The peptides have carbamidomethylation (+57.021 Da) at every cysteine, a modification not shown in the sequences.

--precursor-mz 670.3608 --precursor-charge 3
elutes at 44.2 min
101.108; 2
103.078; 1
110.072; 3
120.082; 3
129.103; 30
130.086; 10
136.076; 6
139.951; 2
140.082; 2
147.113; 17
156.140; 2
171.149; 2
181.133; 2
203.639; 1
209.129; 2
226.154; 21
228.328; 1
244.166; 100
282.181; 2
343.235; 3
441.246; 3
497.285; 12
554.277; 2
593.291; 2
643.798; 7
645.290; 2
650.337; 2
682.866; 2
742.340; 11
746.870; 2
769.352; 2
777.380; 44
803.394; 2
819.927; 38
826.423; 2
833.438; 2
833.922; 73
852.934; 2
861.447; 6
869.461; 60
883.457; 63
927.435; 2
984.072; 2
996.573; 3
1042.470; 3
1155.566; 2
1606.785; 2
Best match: no confident match

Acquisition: Organism of origin: Homo sapiens. The sample: run type: fraction series; material: kidney cortex biopsy, pooled; fraction: gel slice 11. The protease used was trypsin. Instrument: Q Exactive HF.